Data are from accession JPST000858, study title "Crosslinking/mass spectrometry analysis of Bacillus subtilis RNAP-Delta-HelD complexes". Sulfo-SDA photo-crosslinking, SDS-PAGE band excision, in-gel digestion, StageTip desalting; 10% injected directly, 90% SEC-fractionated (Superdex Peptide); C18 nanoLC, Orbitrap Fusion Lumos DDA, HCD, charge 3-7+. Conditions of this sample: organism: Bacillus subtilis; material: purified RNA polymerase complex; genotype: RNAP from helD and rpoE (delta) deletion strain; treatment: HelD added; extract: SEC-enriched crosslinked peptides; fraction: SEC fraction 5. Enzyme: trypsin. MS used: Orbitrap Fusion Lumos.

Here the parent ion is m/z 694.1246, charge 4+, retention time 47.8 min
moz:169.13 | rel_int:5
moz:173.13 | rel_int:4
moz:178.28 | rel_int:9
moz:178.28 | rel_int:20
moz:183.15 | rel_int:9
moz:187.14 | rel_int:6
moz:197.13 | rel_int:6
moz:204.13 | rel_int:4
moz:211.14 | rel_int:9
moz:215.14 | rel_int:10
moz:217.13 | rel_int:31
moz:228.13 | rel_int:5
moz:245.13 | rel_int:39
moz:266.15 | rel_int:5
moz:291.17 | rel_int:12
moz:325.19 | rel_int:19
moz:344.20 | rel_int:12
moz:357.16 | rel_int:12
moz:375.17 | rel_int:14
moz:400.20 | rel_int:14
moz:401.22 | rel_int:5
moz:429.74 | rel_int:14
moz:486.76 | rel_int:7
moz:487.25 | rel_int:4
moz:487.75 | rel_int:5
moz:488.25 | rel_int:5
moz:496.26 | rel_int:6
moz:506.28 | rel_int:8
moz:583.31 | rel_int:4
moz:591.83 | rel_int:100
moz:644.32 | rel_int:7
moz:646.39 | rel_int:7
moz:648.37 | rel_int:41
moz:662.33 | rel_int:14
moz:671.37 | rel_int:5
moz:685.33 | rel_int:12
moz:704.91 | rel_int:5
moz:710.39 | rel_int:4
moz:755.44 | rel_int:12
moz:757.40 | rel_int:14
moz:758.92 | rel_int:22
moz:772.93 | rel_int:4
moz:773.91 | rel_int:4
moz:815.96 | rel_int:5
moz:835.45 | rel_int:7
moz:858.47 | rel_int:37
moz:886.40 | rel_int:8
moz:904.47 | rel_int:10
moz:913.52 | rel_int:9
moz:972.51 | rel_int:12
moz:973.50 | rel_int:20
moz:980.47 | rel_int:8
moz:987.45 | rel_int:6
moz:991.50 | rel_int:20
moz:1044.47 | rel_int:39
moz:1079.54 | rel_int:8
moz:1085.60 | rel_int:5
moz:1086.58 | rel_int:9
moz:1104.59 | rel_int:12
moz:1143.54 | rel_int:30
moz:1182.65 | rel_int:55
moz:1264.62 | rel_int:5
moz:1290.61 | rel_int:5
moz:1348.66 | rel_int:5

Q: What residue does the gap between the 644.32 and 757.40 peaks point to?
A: Observed difference: 113.08. Matching residue: leucine or isoleucine (L/I). Residue mass: 113.08.

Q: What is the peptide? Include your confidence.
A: YVHPFIFSLC(cam)TIIPLNPDETLRK
Confidence in the match: near certain, 99%

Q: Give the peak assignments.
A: IP-28 internal at 183.15 | TI-28 internal at 187.14 | TI-18 internal at 197.13 | IP internal at 211.14 | TI internal at 215.14 | LN internal at 228.13 | b_2-18 at 245.13 | PLN internal at 325.19 | LC(cam)T-18 internal at 357.16 | LC(cam)T internal at 375.17 | b_3 at 400.20 | y_7^2 at 429.74 | y_8^2 at 486.76 | b_8-18^2 at 487.25 | b_8-18^2 iso1 at 487.75 | LC(cam)TI internal at 488.25 | b_8^2 at 496.26 | y_10-17^2 at 583.31 | y_10^2 at 591.83 | b_5 at 644.32 | y_5 at 646.39 | y_11^2 at 648.37 | y_12^2 at 704.91 | y_13^2 at 755.44 | b_6 at 757.40 | y_14^2 at 835.45 | y_7 at 858.47 | b_7 at 904.47 | y_8 at 972.51 | b_8-18 at 973.50 | b_8 at 991.50 | y_9 at 1085.60 | b_9-18 at 1086.58 | b_9 at 1104.59 | y_10 at 1182.65 | b_10 at 1264.62